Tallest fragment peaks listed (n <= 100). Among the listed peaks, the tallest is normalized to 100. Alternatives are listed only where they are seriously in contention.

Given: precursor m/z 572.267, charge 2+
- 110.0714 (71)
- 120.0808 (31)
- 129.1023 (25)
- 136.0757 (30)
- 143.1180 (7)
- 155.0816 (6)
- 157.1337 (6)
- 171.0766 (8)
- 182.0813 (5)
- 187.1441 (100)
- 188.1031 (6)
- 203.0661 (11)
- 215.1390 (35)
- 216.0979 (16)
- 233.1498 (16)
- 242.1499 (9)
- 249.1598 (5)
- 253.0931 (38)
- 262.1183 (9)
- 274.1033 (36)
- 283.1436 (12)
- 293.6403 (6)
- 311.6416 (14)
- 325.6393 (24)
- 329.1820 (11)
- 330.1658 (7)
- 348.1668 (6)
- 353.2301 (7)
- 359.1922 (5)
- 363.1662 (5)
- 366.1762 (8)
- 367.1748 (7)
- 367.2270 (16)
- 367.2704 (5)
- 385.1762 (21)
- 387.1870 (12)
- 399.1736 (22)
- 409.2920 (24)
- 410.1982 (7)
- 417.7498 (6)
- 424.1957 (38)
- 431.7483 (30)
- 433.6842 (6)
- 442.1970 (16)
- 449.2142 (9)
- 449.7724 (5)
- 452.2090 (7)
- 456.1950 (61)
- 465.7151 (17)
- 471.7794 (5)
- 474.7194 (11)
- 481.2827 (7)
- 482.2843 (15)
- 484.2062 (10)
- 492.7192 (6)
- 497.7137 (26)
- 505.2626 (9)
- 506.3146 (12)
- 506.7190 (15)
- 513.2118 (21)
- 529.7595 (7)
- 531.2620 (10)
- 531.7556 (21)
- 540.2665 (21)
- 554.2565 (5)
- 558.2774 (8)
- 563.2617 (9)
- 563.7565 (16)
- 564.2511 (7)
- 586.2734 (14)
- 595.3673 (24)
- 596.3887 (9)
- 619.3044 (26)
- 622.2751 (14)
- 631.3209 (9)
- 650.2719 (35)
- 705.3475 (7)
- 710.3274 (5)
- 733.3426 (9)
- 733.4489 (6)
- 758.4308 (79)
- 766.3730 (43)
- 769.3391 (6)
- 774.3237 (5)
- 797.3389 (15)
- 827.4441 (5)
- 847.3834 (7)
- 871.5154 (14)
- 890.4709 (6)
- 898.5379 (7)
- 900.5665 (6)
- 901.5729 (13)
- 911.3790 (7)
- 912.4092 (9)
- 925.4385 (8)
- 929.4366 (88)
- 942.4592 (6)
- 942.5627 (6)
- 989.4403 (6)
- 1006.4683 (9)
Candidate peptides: {"HDLM[+15.9949]HFNTL": "99%"}
Calculated mass: 1142.5179 Da; Bonds covered: 8 of 8; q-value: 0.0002; From protein: Cytosolic phospholipase A2 (PLA2G4A, P47712); Order taken from the database: none
Peak labels: 233.15 is y2, 631.32 is y5, 1006.47 is y8, 253.09 is b2, 366.18 is b3, 513.21 is b4, 650.27 is b5, 325.64 is b5++, 797.34 is b6, 399.17 is b6++, 911.38 is b7, 456.20 is b7++, 506.72 is b8++, 215.14 is y2-H2O, 329.18 is y3-H2O, 330.17 is y3-NH3, 827.44 is y7-CH4SO, 989.44 is y8-NH3, 348.17 is b3-H2O, 449.21 is b4-CH4SO, 586.27 is b5-CH4SO, 733.34 is b6-CH4SO, 847.38 is b7-CH4SO, 497.71 is b8-H2O++, 622.28 is a5, 540.27 is p-CH4SO++, 563.26 is p-H2O++, 563.76 is p-NH3++, 363.17 is FNT internal, 110.07 is imm H, 120.08 is imm F

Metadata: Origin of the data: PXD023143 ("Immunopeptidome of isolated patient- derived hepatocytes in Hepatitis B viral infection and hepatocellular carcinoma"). Material from Homo sapiens was analysed. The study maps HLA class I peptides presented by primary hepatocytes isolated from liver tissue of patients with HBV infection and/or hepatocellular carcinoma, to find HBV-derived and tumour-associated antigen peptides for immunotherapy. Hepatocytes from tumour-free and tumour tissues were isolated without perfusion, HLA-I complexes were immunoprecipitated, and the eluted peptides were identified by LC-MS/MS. Experimental condition: extract: HLA-I bound peptides (immunoprecipitation). Protease digestion: not performed. The fragmentation method was HCD, and the measurements were made on Orbitrap Fusion Lumos.